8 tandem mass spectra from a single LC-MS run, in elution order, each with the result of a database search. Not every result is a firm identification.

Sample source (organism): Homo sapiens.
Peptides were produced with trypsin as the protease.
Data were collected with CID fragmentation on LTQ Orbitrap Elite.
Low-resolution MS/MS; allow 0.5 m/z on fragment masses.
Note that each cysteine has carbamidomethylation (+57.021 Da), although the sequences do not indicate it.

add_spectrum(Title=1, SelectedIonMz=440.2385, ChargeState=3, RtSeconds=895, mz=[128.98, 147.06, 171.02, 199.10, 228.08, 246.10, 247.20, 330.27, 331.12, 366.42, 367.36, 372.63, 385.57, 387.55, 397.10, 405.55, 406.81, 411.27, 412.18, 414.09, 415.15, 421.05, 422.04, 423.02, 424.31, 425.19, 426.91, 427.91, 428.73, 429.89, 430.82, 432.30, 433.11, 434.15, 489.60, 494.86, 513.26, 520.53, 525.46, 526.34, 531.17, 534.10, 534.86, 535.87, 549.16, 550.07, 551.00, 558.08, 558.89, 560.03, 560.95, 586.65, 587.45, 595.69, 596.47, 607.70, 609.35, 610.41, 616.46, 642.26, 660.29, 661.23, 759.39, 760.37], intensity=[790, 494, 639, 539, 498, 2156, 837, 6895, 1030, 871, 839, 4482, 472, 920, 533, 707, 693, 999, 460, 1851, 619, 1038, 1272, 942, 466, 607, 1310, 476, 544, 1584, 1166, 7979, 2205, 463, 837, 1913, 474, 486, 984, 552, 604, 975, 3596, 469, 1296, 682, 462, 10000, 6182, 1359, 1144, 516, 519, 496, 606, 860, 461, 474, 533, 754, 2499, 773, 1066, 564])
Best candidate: SDKTVEVKPGMK
ID confidence: firm
Fragment annotation: {"147.06": "y1", "330.27": "y6^2+", "494.86": "y9^2+", "616.46": "y11^2+", "531.17": "b5", "660.29": "b6", "759.39": "b7", "513.26": "b5-H2O", "414.09": "b4-H2O or y4-H2O", "432.30": "y4 or b4", "661.23": "b6 isotope", "760.37": "b7 isotope"}

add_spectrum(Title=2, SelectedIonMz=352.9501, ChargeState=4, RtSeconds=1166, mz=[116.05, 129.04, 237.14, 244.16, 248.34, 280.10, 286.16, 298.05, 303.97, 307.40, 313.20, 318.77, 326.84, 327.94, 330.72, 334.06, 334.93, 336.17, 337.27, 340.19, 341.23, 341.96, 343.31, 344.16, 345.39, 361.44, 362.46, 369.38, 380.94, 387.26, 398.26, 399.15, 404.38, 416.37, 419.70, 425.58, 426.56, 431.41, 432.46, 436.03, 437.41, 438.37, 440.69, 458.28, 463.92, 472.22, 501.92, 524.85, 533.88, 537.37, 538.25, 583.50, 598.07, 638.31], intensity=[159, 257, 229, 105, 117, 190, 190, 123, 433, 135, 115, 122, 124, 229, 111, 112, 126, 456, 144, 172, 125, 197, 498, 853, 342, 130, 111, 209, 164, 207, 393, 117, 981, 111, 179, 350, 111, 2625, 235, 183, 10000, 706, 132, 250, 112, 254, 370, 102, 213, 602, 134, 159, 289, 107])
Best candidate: VVHASDKTVEVKP
ID confidence: firm
Fragment annotation: {"343.31": "y3", "472.22": "y4", "458.28": "y8^2+", "501.92": "y9^2+", "537.37": "y10^2+", "404.38": "y11^3+", "437.41": "y12^3+", "336.17": "b3", "369.38": "b7^2+", "533.88": "b10^2+", "431.41": "y12-H2O^3+"}

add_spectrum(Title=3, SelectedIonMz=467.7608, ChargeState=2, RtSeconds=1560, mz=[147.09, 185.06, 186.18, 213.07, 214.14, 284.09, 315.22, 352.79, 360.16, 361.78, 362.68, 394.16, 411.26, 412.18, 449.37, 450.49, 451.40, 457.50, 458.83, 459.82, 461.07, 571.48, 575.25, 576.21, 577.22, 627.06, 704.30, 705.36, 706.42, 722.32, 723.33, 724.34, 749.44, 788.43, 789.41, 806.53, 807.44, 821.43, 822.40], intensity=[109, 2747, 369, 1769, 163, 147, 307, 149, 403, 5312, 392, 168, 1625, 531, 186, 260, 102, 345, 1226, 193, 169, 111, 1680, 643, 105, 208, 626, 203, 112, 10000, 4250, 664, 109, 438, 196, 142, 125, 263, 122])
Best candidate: LVFYQHK
ID confidence: firm
Fragment annotation: {"147.09": "y1", "284.09": "y2", "412.18": "y3", "575.25": "y4", "722.32": "y5", "361.78": "y5^2+", "821.43": "y6", "411.26": "y6^2+", "213.07": "b2", "360.16": "b3", "788.43": "b6", "704.30": "y5-H2O", "185.06": "a2", "458.83": "prec-H2O^2+", "576.21": "y4 isotope", "723.33": "y5 isotope", "789.41": "b6 isotope", "822.40": "y6 isotope"}

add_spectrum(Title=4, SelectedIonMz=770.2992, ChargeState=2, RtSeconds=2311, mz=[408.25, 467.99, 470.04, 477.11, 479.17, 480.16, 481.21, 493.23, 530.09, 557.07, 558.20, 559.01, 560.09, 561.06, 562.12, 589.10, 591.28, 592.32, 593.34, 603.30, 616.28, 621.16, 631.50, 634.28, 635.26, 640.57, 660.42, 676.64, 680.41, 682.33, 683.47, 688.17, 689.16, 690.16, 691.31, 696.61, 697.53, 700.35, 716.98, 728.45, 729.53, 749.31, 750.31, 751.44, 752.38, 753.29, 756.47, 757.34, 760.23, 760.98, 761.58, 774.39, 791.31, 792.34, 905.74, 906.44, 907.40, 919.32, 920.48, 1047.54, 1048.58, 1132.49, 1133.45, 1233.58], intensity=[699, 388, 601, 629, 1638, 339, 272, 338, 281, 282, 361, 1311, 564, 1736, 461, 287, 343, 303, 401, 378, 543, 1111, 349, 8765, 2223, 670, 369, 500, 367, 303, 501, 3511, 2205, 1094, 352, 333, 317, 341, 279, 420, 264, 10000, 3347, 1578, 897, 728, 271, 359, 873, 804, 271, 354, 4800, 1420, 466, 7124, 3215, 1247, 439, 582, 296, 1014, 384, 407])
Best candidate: TCACQGLDPETCGA
ID confidence: good
Fragment annotation: {"408.25": "y4", "634.28": "y6", "749.31": "y7", "919.32": "y9", "1047.54": "y10", "493.23": "b4", "621.16": "b5", "791.31": "b7", "906.44": "b8", "1132.49": "b10", "1233.58": "b11", "616.28": "y6-H2O", "603.30": "b5-H2O", "774.39": "b7-NH3", "593.34": "a5", "635.26": "y6 isotope", "750.31": "y7 isotope", "792.34": "b7 isotope", "907.40": "b8 isotope", "920.48": "y9 isotope", "1048.58": "y10 isotope", "1133.45": "b10 isotope"}

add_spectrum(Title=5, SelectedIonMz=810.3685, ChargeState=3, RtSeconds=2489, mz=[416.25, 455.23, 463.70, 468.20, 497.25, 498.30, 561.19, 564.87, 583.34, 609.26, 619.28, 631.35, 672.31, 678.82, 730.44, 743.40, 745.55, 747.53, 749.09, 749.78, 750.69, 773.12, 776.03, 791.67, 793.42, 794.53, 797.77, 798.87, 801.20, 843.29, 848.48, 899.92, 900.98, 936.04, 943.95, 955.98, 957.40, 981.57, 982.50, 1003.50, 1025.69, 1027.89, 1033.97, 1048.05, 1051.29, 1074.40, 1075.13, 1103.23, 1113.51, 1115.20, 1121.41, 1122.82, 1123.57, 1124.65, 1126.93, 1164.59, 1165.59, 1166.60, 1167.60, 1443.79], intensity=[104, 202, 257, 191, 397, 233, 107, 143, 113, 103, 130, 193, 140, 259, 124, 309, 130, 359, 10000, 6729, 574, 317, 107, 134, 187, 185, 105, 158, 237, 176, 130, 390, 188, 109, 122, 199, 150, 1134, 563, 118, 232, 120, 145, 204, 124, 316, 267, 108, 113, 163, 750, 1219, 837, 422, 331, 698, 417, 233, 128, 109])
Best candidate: LAPDAYNN[-17.0265]QIEYEHRAPECR
ID confidence: speculative
Alternative assignments: LAPDAYNNQ[-17.0265]IEYEHRAPECR (speculative); LAPDAYN[-17.0265]NQIEYEHRAPECR (speculative)
Fragment annotation under the best match: {"981.57": "y15^2+", "1074.40": "y17^2+", "1122.82": "y18^2+", "749.09": "y18^3+", "1048.05": "b18^2+"}

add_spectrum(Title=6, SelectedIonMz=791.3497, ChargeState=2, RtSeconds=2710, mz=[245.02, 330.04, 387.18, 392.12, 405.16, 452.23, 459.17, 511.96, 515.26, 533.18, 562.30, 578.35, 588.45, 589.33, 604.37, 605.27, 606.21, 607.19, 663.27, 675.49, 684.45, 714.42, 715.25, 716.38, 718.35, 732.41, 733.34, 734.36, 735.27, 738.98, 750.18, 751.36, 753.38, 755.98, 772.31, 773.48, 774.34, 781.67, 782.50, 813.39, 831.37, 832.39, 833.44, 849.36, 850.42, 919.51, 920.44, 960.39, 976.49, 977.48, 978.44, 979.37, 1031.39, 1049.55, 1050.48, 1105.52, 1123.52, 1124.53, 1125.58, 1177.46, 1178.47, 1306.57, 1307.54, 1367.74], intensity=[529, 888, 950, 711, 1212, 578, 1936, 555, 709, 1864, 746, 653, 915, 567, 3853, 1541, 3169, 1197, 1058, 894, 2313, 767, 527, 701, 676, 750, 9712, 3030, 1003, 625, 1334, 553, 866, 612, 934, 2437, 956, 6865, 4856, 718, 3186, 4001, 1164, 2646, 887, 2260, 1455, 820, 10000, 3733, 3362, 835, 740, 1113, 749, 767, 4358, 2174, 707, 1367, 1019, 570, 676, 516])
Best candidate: DVDEFGSVEAQEEK
ID confidence: firm
Fragment annotation: {"405.16": "y3", "533.18": "y4", "604.37": "y5", "733.34": "y6", "832.39": "y7", "919.51": "y8", "976.49": "y9", "1123.52": "y10", "562.30": "y10^2+", "1367.74": "y12", "684.45": "y12^2+", "330.04": "b3", "459.17": "b4", "606.21": "b5", "663.27": "b6", "750.18": "b7", "849.36": "b8", "1049.55": "b10", "1177.46": "b11", "1306.57": "b12", "387.18": "y3-H2O", "515.26": "y4-H2O", "716.38": "y6-NH3", "1105.52": "y10-H2O", "675.49": "y12-H2O^2+", "732.41": "b7-H2O", "831.37": "b8-H2O", "960.39": "b9-H2O", "1031.39": "b10-H2O", "578.35": "a5", "605.27": "y5 isotope", "607.19": "b5 isotope", "734.36": "y6 isotope", "751.36": "b7 isotope", "833.44": "y7 isotope", "850.42": "b8 isotope", "920.44": "y8 isotope", "977.48": "y9 isotope", "1050.48": "b10 isotope", "1124.53": "y10 isotope", "1178.47": "b11 isotope"}

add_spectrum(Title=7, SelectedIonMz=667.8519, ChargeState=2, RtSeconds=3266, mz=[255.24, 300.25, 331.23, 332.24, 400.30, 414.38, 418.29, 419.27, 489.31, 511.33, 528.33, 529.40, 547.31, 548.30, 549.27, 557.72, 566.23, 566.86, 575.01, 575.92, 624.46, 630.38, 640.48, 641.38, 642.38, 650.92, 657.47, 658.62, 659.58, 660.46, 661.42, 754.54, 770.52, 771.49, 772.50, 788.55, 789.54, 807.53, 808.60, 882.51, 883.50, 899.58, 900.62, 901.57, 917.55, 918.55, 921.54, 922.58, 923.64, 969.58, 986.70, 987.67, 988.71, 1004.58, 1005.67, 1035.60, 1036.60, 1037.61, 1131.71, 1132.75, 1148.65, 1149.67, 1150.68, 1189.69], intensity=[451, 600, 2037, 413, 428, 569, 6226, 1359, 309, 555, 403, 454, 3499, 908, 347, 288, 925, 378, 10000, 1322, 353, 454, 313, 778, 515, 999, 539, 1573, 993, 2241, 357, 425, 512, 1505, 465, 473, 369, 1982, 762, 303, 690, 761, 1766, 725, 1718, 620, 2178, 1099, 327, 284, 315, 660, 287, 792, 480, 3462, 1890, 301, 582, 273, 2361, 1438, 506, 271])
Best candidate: SVLNNFIESPSK
ID confidence: firm
Fragment annotation: {"331.23": "y3", "418.29": "y4", "547.31": "y5", "660.46": "y6", "807.53": "y7", "921.54": "y8", "1035.60": "y9", "1148.65": "y10", "575.01": "y10^2+", "624.46": "y11^2+", "300.25": "b3", "414.38": "b4", "528.33": "b5", "788.55": "b7", "917.55": "b8", "1004.58": "b9", "400.30": "y4-H2O", "529.40": "y5-H2O", "1131.71": "y10-NH3", "511.33": "b5-NH3", "657.47": "b6-H2O", "770.52": "b7-H2O", "771.49": "b7-NH3", "899.58": "b8-H2O", "986.70": "b9-H2O", "419.27": "y4 isotope", "548.30": "y5 isotope", "661.42": "y6 isotope", "772.50": "b7-NH3 isotope", "808.60": "y7 isotope", "918.55": "b8 isotope", "922.58": "y8 isotope", "1005.67": "b9 isotope", "1036.60": "y9 isotope", "1132.75": "y10-NH3 isotope", "1149.67": "y10 isotope"}

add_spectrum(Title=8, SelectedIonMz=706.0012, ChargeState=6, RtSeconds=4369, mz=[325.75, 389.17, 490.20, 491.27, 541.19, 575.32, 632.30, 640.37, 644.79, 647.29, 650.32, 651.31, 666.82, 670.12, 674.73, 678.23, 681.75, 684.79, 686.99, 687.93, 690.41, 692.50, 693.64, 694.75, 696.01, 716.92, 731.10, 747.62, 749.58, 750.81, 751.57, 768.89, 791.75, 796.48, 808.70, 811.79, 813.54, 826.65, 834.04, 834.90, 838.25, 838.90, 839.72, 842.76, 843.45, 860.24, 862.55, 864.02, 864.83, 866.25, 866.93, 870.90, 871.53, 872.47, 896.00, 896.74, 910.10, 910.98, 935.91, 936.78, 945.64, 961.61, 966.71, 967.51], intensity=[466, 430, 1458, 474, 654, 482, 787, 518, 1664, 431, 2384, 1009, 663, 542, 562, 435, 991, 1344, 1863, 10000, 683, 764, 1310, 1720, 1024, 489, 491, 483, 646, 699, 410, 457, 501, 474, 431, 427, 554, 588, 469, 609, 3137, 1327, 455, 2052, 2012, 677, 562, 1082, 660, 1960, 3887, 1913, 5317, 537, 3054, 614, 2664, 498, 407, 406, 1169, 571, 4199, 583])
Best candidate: EGRPFSGVTACLDFCAHAHRDLHNMQNGSTLVCTLTR picked at isotope +2
ID confidence: fair
Alternative assignments: EGRPFSGVTACLDFCAHAHRDLHNMQN[+0.9840]GSTLVCTLTR picked at isotope +1 (speculative)
Fragment annotation under the best match: {"389.17": "y3", "490.20": "y4", "650.32": "y5", "862.55": "y7", "696.01": "b13^2+", "632.30": "y5-H2O", "945.64": "y8-H2O", "491.27": "y4 isotope", "651.31": "y5 isotope"}